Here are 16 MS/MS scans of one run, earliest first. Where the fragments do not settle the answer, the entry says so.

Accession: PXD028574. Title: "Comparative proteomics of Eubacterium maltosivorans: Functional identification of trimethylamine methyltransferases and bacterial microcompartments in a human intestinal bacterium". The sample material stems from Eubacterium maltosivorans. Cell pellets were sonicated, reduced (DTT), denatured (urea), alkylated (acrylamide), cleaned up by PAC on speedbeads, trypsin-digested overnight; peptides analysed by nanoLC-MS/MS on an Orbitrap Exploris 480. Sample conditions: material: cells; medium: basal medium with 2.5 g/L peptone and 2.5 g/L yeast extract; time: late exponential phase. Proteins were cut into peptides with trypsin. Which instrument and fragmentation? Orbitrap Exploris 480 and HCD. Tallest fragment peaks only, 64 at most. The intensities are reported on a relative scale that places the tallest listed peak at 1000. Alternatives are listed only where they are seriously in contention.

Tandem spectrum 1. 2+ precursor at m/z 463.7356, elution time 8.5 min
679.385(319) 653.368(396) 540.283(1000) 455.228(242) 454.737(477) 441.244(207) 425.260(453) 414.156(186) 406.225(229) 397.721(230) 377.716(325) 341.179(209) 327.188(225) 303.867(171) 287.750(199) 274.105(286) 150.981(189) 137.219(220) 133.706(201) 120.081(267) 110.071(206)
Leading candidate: no confident match

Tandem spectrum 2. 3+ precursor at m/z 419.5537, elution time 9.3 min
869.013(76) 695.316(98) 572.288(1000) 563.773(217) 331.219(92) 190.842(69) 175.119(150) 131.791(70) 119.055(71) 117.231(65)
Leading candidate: IGNFIEHDRR - strong
Fragment annotation:
869.013(76) [?] 695.316(98) [y5-NH3] 572.288(1000) [y9++] 563.773(217) [y9-NH3++] 331.219(92) [y2] 190.842(69) [?] 175.119(150) [y1] 131.791(70) [?] 119.055(71) [?] 117.231(65) [?]

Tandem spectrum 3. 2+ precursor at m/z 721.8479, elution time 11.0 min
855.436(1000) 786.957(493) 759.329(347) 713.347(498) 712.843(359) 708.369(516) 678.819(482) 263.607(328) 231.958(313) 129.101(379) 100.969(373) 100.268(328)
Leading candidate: SNEEKFFEREK - weak
Fragment annotation:
855.436(1000) [y6] 786.957(493) [?] 759.329(347) [?] 713.347(498) [precursor-NH3++] 712.843(359) [precursor-H2O++] 708.369(516) [y5] 678.819(482) [?] 263.607(328) [?] 231.958(313) [?] 129.101(379) [y1-H2O] 100.969(373) [?] 100.268(328) [?]

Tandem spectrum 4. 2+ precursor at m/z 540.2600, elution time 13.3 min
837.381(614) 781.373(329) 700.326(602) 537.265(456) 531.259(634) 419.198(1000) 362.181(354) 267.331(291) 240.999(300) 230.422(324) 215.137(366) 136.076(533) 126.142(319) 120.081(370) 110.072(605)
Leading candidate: EIHYDQFK - moderate
Fragment annotation:
837.381(614) [y6] 781.373(329) [?] 700.326(602) [y5] 537.265(456) [y4] 531.259(634) [precursor-H2O++] 419.198(1000) [y6++] 362.181(354) [b3-H2O] 267.331(291) [?] 240.999(300) [?] 230.422(324) [?] 215.137(366) [a2] 136.076(533) [imm. Y] 126.142(319) [?] 120.081(370) [imm. F] 110.072(605) [imm. H]

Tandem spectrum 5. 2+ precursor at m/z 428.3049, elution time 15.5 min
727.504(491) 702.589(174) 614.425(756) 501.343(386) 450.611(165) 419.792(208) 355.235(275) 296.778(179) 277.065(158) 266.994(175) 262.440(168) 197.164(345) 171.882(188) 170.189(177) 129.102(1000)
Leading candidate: KIIIQLK - strong
Fragment annotation:
727.504(491) [y6] 702.589(174) [?] 614.425(756) [y5] 501.343(386) [y4] 450.611(165) [?] 419.792(208) [precursor-NH3++] 355.235(275) [internal IIQ] 296.778(179) [?] 277.065(158) [?] 266.994(175) [?] 262.440(168) [?] 197.164(345) [?] 171.882(188) [?] 170.189(177) [?] 129.102(1000) [y1-H2O]

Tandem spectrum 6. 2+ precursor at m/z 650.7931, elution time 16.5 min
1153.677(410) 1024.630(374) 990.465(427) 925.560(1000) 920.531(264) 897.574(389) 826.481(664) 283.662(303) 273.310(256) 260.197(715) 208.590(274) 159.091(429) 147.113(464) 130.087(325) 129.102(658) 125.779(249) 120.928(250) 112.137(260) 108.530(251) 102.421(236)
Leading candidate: no reliable match

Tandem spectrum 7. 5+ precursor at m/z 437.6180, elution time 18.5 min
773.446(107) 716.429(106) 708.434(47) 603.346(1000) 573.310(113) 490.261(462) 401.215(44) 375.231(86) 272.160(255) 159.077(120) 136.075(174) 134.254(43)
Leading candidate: SCLQNRM[+15.9949]RQIGYDLTVDR - weak
Fragment annotation:
773.446(107) [?] 716.429(106) [?] 708.434(47) [?] 603.346(1000) [y5] 573.310(113) [?] 490.261(462) [y4] 401.215(44) [?] 375.231(86) [?] 272.160(255) [?] 159.077(120) [?] 136.075(174) [imm. Y] 134.254(43) [?]

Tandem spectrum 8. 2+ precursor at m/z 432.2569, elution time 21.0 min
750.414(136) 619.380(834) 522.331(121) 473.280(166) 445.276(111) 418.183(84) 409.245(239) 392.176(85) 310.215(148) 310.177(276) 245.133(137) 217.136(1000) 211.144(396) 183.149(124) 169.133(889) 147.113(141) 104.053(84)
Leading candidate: IMPLVYK - very strong
Fragment annotation:
750.414(136) [y6] 619.380(834) [y5] 522.331(121) [y4] 473.280(166) [internal PLVY] 445.276(111) [?] 418.183(84) [?] 409.245(239) [y3] 392.176(85) [?] 310.215(148) [internal PLV] 310.177(276) [y2] 245.133(137) [b2] 217.136(1000) [a2] 211.144(396) [internal PL] 183.149(124) [internal PL-CO] 169.133(889) [?] 147.113(141) [y1] 104.053(84) [imm. M]

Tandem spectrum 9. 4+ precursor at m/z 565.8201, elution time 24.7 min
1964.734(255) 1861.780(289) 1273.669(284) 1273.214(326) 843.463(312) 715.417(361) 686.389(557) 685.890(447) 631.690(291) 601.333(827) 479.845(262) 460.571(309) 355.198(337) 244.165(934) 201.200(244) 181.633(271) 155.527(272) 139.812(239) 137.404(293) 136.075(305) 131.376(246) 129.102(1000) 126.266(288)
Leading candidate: no confident match

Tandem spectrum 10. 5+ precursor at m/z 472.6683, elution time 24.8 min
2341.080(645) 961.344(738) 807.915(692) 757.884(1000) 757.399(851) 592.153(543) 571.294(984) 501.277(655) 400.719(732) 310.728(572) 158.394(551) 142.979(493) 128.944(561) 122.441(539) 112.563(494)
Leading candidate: IVKPPIPTDIDYHLQKPTQR - weak
Fragment annotation:
2341.080(645) [?] 961.344(738) [?] 807.915(692) [y13++] 757.884(1000) [?] 757.399(851) [y12++] 592.153(543) [?] 571.294(984) [y14+++] 501.277(655) [y4] 400.719(732) [?] 310.728(572) [?] 158.394(551) [?] 142.979(493) [?] 128.944(561) [?] 122.441(539) [?] 112.563(494) [?]

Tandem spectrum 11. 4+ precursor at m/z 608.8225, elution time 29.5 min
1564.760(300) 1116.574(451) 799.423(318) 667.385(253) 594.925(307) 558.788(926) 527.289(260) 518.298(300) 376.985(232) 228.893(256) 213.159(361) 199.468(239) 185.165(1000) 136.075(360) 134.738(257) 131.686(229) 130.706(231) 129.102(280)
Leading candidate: LVYEWVKANGGVPGMEAINKEK - weak
Fragment annotation:
1564.760(300) [?] 1116.574(451) [y10] 799.423(318) [?] 667.385(253) [?] 594.925(307) [?] 558.788(926) [y10++] 527.289(260) [?] 518.298(300) [y4] 376.985(232) [?] 228.893(256) [?] 213.159(361) [b2] 199.468(239) [?] 185.165(1000) [a2] 136.075(360) [imm. Y] 134.738(257) [?] 131.686(229) [?] 130.706(231) [?] 129.102(280) [y1-H2O]

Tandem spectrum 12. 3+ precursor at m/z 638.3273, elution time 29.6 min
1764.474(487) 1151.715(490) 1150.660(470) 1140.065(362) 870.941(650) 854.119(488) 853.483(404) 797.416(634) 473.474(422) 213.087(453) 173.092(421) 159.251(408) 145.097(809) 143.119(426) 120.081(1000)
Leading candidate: TAFGDDGVYVEKVVQSAK - weak
Fragment annotation:
1764.474(487) [?] 1151.715(490) [?] 1150.660(470) [y10] 1140.065(362) [?] 870.941(650) [y16++] 854.119(488) [?] 853.483(404) [?] 797.416(634) [y15++] 473.474(422) [?] 213.087(453) [?] 173.092(421) [b2] 159.251(408) [?] 145.097(809) [a2] 143.119(426) [?] 120.081(1000) [imm. F]

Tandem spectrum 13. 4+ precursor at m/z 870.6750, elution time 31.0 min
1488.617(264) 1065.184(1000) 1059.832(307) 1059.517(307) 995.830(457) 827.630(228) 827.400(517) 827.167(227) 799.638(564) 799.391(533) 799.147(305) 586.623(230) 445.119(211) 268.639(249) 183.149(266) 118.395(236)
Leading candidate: unknown

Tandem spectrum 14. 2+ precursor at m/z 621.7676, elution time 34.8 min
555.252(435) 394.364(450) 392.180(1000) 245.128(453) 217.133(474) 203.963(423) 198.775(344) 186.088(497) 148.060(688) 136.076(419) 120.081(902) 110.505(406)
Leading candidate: GQWGMQYPFE - moderate
Fragment annotation:
555.252(435) [y4] 394.364(450) [?] 392.180(1000) [y3] 245.128(453) [internal PF] 217.133(474) [internal PF-CO] 203.963(423) [?] 198.775(344) [?] 186.088(497) [b2] 148.060(688) [y1] 136.076(419) [imm. Y] 120.081(902) [imm. F] 110.505(406) [?]

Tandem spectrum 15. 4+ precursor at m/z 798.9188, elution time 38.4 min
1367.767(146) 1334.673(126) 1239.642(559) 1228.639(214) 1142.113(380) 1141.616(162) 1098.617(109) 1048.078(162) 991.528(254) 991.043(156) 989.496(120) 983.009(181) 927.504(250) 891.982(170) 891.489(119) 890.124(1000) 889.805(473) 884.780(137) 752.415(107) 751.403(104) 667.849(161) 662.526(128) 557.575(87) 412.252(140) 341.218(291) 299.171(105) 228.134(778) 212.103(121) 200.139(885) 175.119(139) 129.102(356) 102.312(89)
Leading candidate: no peptide assigned

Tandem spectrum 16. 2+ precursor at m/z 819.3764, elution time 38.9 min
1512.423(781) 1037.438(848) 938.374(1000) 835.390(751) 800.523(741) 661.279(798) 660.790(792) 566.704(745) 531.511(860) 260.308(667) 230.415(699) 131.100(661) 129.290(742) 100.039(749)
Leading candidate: VFAPWVDMEEQMR - strong
Fragment annotation:
1512.423(781) [?] 1037.438(848) [y8] 938.374(1000) [y7] 835.390(751) [?] 800.523(741) [?] 661.279(798) [?] 660.790(792) [y10++] 566.704(745) [?] 531.511(860) [?] 260.308(667) [?] 230.415(699) [?] 131.100(661) [?] 129.290(742) [?] 100.039(749) [?]